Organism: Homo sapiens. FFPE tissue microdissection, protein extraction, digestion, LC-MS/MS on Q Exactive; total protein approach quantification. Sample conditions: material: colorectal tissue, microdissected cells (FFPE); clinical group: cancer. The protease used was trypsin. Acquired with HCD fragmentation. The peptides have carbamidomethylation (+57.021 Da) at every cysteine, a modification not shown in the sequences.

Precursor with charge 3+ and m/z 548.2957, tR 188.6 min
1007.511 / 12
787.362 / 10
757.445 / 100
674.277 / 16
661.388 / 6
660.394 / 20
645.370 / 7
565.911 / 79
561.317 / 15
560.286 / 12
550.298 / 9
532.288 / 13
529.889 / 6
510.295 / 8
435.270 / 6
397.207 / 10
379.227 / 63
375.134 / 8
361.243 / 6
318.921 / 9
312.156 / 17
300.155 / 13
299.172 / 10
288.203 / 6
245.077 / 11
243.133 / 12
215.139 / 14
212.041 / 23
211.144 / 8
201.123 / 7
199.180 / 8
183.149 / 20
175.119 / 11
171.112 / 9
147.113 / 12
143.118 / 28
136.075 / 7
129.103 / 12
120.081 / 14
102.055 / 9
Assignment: AVQMDELVPLGELTK
Assignment confidence: 99%
Modifications: none | Monoisotopic mass: 1641.8648 Da | Precursor mass error: +0.3 ppm | From protein: Protein unc-13 homolog D (UNC13D, Q70J99) | Position in protein: 611-625 | Residues whose order the peaks leave open: A1-V2, M4-E6, L10-E12, L13-T14
Peak assignments: imm(E) 102.055, y1-H2O 129.103, a2 143.118, y1 147.113, b2 171.112, internal PL-CO 183.149, internal PL 211.144, internal LT 215.139, internal EL 243.133, internal DE 245.077, b3 299.172, internal LGE 300.155, y3 361.243, internal QMD 375.134, y7++ 379.227, internal PLGE 397.207, internal PLGEL 510.295, y6 660.394, b6 674.277, y7 757.445, b7 787.362